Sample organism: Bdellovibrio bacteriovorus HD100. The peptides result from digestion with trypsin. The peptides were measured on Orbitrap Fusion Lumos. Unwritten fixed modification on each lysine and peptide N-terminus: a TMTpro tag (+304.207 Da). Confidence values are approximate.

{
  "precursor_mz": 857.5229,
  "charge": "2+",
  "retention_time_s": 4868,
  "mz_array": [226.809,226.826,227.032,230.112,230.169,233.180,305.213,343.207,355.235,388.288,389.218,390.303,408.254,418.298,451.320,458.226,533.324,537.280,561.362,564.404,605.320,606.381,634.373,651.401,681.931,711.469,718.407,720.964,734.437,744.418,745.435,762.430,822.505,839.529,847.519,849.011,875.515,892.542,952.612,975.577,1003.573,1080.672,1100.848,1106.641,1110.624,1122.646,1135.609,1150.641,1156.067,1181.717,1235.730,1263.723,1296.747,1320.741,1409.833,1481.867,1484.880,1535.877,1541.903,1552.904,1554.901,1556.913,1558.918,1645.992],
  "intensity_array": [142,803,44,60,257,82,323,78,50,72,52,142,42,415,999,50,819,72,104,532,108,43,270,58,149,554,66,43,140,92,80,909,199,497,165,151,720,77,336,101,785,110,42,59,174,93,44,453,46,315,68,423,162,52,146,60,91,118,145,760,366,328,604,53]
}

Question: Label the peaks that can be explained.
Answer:
y1	451.32
b4	762.43
b2	533.32
b6	1003.57
b5	875.52
y3	711.47
y2	564.40
y4	839.53
b7	1150.64
b8	1263.72
b1	418.30
y5	952.61
intact tag	305.21
y7	1181.72
b3	634.37
y4-NH3	822.51
a5	847.52
y8	1296.75
precursor-NH3++	849.01
a1	390.30
a4	734.44
y6	1080.67
a6	975.58
a7	1122.65
b4-H2O	744.42
a8	1235.73
TQ internal	230.11
IQF internal	389.22
DTQI internal	458.23
a3	606.38

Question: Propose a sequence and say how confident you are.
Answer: LDTQIQFLK
How sure: 99%

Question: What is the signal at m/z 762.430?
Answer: m/z 762.430 is labelled b4, which refers to the first 4 residues (LDTQ), charge 1+.

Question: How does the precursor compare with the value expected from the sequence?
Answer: By calculation the m/z is 857.5234, which means an error of -0.6 ppm.

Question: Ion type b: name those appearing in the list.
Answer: b1, b2, b3, b4, b5, b6, b7 and b8.

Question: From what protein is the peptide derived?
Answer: ATP-dependent DNA helicase RecG (recG, Q6MKR1), residues 11 to 19.